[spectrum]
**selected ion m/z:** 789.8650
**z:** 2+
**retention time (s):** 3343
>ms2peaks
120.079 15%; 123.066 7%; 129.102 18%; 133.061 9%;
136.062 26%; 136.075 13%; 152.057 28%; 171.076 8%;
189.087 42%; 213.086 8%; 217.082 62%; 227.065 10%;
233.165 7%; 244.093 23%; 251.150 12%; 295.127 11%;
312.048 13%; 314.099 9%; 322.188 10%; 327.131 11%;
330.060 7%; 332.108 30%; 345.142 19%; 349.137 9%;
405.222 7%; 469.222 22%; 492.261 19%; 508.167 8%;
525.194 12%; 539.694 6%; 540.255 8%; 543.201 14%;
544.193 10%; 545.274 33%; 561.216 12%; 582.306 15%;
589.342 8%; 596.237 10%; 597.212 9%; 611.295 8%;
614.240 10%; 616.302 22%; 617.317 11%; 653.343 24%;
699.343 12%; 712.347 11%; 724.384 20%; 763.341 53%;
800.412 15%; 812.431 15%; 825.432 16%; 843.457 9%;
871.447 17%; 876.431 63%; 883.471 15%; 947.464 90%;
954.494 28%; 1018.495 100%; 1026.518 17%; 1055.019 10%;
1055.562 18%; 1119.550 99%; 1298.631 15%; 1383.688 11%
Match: SEDQTAALM(ox)AHLFE
Match confidence: confident
Error: +7.8 ppm
Share of listed intensity explained: 63%
Bonds covered: 10 of 13
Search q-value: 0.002
Protein's organism: Homo sapiens
Order not fixed by the main ion series: S1-E2, H11-L12, F13-E14
Explained peaks: imm(F) 120.079, a2 189.087, b2 217.082, DQ internal 244.093, HL internal 251.150, y2 295.127, b3-18 314.099, AHL internal 322.188, DQT-18 internal 327.131, b3 332.108, DQT internal 345.142, LM(ox)AH internal 469.222, b5-18 543.201, b5-17 544.193, y4 545.274, b5 561.216, b6-18 614.240, y5 616.302, y6-64 699.343, y6 763.341, y7-64 812.431, y7 876.431, y8-64 883.471, y8 947.464, y9 1018.495, y10 1119.550, y12-64 1298.631

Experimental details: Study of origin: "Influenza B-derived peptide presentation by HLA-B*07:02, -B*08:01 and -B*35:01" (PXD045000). Derived from Homo sapiens. The sample: strain: C1R.B*35:01; material: B-lymphoblastoid cells; genotype: transfected with HLA-B*35:01; treatment: uninfected; extract: HLA class I peptides immunopurified with W6/32 antibody; fraction: pool 2. Sample preparation did not include digestion with a protease. Instrument | Q Exactive.